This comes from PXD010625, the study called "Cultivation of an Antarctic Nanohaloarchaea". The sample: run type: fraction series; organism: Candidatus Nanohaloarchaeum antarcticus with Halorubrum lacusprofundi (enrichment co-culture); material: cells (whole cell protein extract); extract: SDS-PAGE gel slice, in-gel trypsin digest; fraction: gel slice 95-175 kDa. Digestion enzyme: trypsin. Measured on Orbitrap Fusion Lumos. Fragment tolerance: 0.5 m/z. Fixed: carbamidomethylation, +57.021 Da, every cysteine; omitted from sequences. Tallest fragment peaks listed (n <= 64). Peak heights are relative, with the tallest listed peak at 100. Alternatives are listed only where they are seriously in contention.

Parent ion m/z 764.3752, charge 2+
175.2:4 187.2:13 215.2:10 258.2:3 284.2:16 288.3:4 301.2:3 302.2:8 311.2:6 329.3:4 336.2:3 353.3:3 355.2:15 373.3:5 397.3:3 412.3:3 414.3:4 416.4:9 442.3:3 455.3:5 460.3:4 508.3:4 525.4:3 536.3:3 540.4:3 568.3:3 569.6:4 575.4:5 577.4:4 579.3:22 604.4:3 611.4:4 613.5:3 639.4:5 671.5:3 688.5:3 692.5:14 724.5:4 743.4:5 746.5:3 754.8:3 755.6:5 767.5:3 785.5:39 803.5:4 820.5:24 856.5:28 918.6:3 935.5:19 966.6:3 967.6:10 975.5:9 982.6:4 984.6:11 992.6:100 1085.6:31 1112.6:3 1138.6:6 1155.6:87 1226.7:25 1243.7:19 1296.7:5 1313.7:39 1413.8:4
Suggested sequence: DVSAYGDQLYQLR [0.99]
Error: -0.4 ppm | Share of listed intensity explained: 65% | Backbone bonds with an ion: 11 of 12 | Observed mass: 1526.736 Da | Order not shown by the fragments: D1-V2
Annotation: 175.2 -> y1, 187.2 -> a2, 215.2 -> b2, 284.2 -> b3-H2O, 288.3 -> y2, 302.2 -> b3, 355.2 -> b4-H2O, 373.3 -> b4, 416.4 -> y3, 508.3 -> a5, 536.3 -> b5, 575.4 -> b6-H2O, 579.3 -> y4, 692.5 -> y5, 755.6 -> p-H2O^2+, 803.5 -> y6-NH3, 820.5 -> y6, 935.5 -> y7, 975.5 -> y8-NH3, 992.6 -> y8, 1112.6 -> b10, 1138.6 -> y9-NH3, 1155.6 -> y9, 1226.7 -> y10, 1296.7 -> y11-NH3, 1313.7 -> y11